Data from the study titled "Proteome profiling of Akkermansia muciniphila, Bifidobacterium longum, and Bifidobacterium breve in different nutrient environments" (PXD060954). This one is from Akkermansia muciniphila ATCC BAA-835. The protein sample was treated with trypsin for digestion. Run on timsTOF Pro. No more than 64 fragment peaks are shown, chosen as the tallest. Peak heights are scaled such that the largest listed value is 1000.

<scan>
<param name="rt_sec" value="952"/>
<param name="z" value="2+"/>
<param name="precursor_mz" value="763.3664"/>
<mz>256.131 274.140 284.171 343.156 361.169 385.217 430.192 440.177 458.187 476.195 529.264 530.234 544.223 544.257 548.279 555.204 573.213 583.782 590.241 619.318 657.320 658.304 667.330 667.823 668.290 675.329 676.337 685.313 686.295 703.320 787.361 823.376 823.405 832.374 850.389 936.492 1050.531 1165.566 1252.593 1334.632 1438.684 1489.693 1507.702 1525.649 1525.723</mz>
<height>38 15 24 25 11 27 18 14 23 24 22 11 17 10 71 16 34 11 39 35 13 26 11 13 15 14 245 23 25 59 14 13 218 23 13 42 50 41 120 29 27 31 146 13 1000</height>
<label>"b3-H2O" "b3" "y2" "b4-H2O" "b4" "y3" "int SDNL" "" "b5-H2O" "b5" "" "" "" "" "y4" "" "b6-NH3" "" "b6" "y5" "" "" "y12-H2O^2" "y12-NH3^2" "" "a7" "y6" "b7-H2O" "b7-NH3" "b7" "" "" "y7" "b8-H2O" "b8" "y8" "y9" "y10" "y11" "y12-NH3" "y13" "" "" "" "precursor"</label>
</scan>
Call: SSVSDNLFGAYTHK
ID confidence: secure
Modifications: none
Precursor mass error: -1.7 ppm
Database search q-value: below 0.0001
Protein match: Transcriptional regulator MraZ (mraZ, B2UPK9)
Position in protein: 2-15
Species: Akkermansia muciniphila
Measured neutral mass: 1524.718 Da
Residues the ladder does not order: S2-V3, H13-K14